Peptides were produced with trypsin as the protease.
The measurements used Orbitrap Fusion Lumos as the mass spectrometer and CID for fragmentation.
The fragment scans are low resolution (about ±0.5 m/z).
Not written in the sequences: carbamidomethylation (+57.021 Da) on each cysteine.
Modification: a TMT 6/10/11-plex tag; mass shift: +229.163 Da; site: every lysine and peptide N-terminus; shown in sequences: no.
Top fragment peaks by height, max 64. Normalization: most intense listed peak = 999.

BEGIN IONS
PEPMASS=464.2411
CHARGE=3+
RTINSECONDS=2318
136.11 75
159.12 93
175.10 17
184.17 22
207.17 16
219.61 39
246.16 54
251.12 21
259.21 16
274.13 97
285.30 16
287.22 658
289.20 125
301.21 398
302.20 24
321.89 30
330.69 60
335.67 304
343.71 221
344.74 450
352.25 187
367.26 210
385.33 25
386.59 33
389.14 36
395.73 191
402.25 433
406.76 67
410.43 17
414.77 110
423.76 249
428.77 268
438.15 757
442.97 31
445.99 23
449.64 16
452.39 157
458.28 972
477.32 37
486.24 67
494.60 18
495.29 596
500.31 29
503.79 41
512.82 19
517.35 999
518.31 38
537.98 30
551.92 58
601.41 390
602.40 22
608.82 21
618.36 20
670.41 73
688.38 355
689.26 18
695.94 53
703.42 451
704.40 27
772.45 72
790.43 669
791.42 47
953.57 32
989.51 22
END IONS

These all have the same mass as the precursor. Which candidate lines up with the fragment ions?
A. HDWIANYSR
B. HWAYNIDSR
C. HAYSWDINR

Candidate C, HAYSWDINR. A count of matched b and y ions gives 5 for A, 6 for B and 24 for C.

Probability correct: 99%
Annotated peaks: 136.11 immonium Y, 159.12 immonium W, 184.17 b1++, 289.20 y2+, 301.21 b3++, 335.67 b4-H2O++, 344.74 b4++, 352.25 y5++, 367.26 b1+, 385.33 y3-NH3+, 395.73 y6++, 402.25 y3+, 428.77 b5-H2O++, 458.28 precursor-H2O+++, 477.32 y7++, 486.24 b6-H2O++, 495.29 b6++, 500.31 y4-NH3+, 503.79 y8-H2O++, 517.35 y4+, 518.31 y4+ isotope, 551.92 b7++, 601.41 b3+, 602.40 b3+ isotope, 608.82 b8++, 670.41 b4-H2O+, 688.38 b4+, 689.26 b4+ isotope, 703.42 y5+, 704.40 y5+ isotope, 772.45 y6-H2O+, 790.43 y6+, 791.42 y6+ isotope, 953.57 y7+, 989.51 b6+